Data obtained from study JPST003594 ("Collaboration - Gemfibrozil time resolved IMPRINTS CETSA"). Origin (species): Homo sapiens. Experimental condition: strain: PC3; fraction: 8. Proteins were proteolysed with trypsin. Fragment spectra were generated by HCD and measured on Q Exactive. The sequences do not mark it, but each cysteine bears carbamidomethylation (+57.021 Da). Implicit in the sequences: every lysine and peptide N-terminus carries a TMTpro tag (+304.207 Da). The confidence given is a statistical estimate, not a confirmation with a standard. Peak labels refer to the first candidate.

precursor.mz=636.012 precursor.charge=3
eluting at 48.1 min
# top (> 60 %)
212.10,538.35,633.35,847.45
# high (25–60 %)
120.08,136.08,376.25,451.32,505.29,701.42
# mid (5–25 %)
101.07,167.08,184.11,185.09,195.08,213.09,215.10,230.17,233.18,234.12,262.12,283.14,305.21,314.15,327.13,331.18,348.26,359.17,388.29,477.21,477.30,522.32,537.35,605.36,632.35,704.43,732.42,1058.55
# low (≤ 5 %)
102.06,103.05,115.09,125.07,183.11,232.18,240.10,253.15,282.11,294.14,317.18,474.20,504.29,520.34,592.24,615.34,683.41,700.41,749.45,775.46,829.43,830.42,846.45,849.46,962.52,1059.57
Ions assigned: [(101.07, "immonium Q"), (102.06, "immonium E"), (120.08, "immonium F"), (136.08, "immonium Y"), (184.11, "internal PN-CO"), (185.09, "internal DP-CO"), (212.10, "internal PN"), (213.09, "internal DP"), (215.10, "internal VD"), (234.12, "internal NF-CO"), (262.12, "internal NF"), (305.21, "whole tag"), (327.13, "internal DPN"), (348.26, "a1"), (359.17, "internal PNF"), (376.25, "b1"), (451.32, "y1"), (474.20, "internal DPNF"), (477.30, "a2"), (505.29, "b2"), (520.34, "y2-H2O"), (538.35, "y2"), (605.36, "a3"), (615.34, "b3-H2O"), (633.35, "b3"), (683.41, "y3-H2O"), (701.42, "y3"), (704.43, "a4"), (732.42, "b4"), (829.43, "b5-H2O"), (830.42, "b5-NH3"), (847.45, "b5"), (962.52, "y5"), (1058.55, "b7")]
Top candidate: AEQVDPNFYSK
P(correct): 99%
Elemental formula: C74[13C]14H134N16[15N]4O26; Monoisotopic mass: 1905.0129 Da; Matched intensity: 82%; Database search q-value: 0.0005; Protein match: Regulator of microtubule dynamics protein 1 (RMDN1, Q96DB5); Location: 251-261; Species: Homo sapiens; Precursor neutral mass: 1905.014 Da; Order not shown by the fragments: none